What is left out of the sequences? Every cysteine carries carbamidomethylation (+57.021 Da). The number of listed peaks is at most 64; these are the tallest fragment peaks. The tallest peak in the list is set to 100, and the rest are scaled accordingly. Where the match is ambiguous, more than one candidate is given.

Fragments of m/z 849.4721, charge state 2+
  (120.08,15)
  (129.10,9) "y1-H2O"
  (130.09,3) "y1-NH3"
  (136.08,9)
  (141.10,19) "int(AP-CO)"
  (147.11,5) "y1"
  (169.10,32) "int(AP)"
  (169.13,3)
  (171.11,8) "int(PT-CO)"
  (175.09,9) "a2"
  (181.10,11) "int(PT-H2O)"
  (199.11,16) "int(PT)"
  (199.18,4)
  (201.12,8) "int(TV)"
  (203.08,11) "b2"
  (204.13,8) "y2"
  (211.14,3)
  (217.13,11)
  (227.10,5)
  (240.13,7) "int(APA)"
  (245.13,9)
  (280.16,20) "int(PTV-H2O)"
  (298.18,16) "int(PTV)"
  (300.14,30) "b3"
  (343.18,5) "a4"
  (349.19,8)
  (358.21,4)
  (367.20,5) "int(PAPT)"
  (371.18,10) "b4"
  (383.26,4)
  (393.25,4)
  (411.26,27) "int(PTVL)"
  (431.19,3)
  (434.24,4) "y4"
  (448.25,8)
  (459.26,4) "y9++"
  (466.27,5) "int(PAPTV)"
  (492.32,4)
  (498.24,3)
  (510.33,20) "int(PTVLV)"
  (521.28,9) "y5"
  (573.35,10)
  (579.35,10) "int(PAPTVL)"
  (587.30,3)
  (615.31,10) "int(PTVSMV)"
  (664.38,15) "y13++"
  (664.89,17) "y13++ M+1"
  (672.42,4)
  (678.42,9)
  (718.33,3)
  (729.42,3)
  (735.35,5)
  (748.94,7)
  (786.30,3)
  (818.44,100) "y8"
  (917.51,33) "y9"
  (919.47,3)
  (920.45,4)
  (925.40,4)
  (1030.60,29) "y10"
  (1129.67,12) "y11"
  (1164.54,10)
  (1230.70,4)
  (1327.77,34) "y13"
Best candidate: MAPAPTVLVPTVSMVGK - very high, 99%
Formula: C76H132N18O21S2; Share of listed intensity explained: 77%; Protein's organism: Homo sapiens; Residues whose order the peaks leave open: M1-A2, P5-T6, P10-V12, M14-V15

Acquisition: The sample under study is from Homo sapiens. Sample conditions: material: peripheral blood mononuclear cell nuclear extract; treatment: none (nuclear proteome); extract: nuclear extract, FASP digest; method: label-free, UPS2 spike-in. How were the ions fragmented? By HCD.